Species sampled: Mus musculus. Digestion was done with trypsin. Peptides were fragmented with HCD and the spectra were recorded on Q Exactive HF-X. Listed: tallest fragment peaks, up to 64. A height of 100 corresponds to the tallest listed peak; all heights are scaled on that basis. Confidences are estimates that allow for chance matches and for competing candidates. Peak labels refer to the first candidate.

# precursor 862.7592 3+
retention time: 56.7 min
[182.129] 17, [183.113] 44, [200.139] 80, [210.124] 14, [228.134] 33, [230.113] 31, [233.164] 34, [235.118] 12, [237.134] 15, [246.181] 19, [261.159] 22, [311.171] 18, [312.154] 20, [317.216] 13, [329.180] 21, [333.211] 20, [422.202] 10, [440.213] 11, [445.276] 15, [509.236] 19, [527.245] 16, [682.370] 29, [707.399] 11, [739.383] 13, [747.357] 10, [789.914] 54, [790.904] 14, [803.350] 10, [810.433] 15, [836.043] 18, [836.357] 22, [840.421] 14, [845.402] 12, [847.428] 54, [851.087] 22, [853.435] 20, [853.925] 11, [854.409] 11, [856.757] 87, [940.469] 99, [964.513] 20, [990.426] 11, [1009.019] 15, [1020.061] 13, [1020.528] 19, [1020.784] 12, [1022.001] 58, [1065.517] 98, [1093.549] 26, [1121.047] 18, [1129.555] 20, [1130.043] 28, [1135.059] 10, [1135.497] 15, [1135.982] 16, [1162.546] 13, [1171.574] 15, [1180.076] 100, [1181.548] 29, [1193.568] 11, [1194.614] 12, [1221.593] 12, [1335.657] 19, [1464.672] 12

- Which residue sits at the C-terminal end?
  K, that is, lysine.

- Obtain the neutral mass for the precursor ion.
  By the relation M = (m/z − 1.00728) × 3, M is 2585.256 Da.

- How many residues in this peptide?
  It contains 23 residues.

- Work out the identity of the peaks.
  246.181 is y2 | 333.211 is y3 | 810.433 is y8 | 682.370 is y13++ | 789.914 is y15++ | 847.428 is y16++ | 940.469 is y17++ | 1022.001 is y18++ | 1065.517 is y19++ | 1129.555 is y20++ | 1180.076 is y21++ | 228.134 is b2 | 329.180 is b3 | 210.124 is b2-H2O | 311.171 is b3-H2O | 312.154 is b3-NH3 | 440.213 is b4-NH3 | 527.245 is b5-NH3 | 990.426 is b8-H2O | 200.139 is a2 | 856.757 is precursor-H2O+++ | 230.113 is TQ internal

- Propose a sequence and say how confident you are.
  - QVTQSYWDTNPTRAQGYSGLSVK: confident